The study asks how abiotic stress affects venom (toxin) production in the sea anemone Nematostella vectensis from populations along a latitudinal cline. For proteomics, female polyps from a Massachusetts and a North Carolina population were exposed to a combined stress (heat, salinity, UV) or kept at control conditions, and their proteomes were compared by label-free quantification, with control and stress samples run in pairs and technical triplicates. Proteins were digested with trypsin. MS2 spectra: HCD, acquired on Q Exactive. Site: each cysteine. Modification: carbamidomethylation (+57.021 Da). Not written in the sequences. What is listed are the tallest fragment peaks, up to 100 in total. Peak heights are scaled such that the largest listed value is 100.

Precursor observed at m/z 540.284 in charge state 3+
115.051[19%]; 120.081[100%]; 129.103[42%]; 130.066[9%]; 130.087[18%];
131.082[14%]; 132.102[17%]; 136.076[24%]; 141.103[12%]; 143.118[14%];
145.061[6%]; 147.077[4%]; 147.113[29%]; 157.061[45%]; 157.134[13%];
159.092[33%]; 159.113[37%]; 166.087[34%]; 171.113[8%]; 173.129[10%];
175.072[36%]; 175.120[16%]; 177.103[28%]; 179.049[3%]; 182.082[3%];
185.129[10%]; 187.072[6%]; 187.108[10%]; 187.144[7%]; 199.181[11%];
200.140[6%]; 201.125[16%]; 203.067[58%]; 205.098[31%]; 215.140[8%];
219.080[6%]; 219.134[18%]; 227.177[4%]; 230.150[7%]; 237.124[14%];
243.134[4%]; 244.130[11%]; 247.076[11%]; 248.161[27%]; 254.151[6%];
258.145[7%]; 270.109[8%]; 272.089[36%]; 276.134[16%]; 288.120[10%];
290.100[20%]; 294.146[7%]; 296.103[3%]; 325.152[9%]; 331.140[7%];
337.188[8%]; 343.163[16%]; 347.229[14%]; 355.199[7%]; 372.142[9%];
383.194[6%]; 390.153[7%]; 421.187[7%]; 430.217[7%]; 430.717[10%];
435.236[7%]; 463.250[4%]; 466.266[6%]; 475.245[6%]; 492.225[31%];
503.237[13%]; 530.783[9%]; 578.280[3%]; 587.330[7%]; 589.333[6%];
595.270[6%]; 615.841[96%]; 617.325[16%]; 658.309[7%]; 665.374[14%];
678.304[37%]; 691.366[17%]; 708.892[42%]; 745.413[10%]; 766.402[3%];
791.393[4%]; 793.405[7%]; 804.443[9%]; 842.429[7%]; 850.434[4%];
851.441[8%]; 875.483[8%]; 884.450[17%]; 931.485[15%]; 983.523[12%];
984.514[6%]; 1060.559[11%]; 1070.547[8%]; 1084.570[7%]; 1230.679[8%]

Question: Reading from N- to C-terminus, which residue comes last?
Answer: That is lysine (K).

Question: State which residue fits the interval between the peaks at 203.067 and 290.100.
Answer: The gap is 87.033, which matches serine (S), residue mass 87.032.

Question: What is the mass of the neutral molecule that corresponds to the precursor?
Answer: The neutral mass is 1617.830 Da, from (m/z − 1.00728) × 3.

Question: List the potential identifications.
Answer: SDSVGLEAIREDVTK [almost certain, 99%]

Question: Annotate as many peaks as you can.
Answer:
615.84,y11^2
203.07,b2
129.10,y1-18
708.89,y13^2
272.09,b3-18
175.07,a2
147.11,y1
248.16,y2
290.10,b3
130.09,y1-17
665.37,y12^2
347.23,y3
1060.56,y9
244.13,int. SVG
530.78,y9^2
1230.68,y11
587.33,y10^2
230.15,y2-18
466.27,y8^2
766.40,y14^2

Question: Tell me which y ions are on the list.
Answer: y1, y2, y3, y8, y9, y10, y11, y12, y13 and y14.

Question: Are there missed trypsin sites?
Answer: Yes; the enzyme missed 1, after R10.

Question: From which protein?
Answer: alanine transaminase (NEMVEDRAFT_v1g236165, A7T0S1), residues 123 to 137.